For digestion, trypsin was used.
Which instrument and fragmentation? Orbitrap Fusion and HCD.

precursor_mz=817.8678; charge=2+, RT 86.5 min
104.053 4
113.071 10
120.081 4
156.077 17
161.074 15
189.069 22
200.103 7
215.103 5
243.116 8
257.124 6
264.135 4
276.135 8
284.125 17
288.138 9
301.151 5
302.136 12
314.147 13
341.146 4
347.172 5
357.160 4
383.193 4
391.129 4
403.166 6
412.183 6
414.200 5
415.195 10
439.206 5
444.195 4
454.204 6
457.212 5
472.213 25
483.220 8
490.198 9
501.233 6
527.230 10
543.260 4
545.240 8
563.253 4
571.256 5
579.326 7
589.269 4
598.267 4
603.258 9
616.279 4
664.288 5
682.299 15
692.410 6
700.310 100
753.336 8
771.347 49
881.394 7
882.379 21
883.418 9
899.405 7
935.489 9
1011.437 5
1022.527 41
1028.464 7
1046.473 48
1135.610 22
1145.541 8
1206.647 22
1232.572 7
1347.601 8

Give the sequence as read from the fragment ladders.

Charge 2+ and m/z 817.8678 put the neutral mass of the precursor at 1633.721 Da.

y ions, from the C-terminus, starting at water plus a proton (19.018):
y1 156.077: +137.059 = H
y2 257.124: +101.047 = T
y3 314.147: +57.023 = G
y4 415.195: +101.048 = T
y5 472.213: +57.018 = G
y6 603.258: +131.045 = M
y7 700.310: +97.052 = P
y8 771.347: +71.037 = A
y9 899.405: +128.058 = Q
y10 1046.473: +147.068 = F
y11 1145.541: +99.068 = V
y12 1232.572: +87.031 = S
y13 1347.601: +115.029 = D
From the end of the y ladder to the whole peptide (MH+): 287.13 = possibly M + R, or T + W (order not shown)

The b series goes from the N-terminus, and its starting value is a proton (1.007):
b2 189.069: +188.062 = possibly G + M, or S + T (order not shown)
b3 288.138: +99.069 = V
b4 403.166: +115.028 = D
b5 490.198: +87.032 = S
b6 589.269: +99.071 = V

So far the sequence reads [gap 188.062]VDSVFQAPMGTGTH, with masses in place of the unread parts.

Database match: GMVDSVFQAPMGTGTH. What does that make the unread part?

188.062: GM, 188.062 by calculation
Its calculated mass is 1633.723 Da, and the precursor gives 1633.721.

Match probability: 99%
Labelled peaks: 156.08 y1, 257.12 y2, 314.15 y3, 415.20 y4, 472.21 y5, 603.26 y6, 700.31 y7, 771.35 y8, 899.41 y9, 1046.47 y10, 1145.54 y11, 1232.57 y12, 1347.60 y13, 189.07 b2, 288.14 b3, 403.17 b4, 490.20 b5, 589.27 b6, 454.20 y5-18, 682.30 y7-18, 753.34 y8-18, 881.39 y9-18, 882.38 y9-17, 1028.46 y10-18, 571.26 b6-18, 161.07 a2, 200.10 internal QA, 215.10 internal VD, 276.14 internal FQ, 284.13 internal VDS-18, 302.14 internal VDS, 347.17 internal FQA, 357.16 internal APMG, 444.20 internal PMGTG, 545.24 internal PMGTGT, 104.05 imm. M, 120.08 imm. F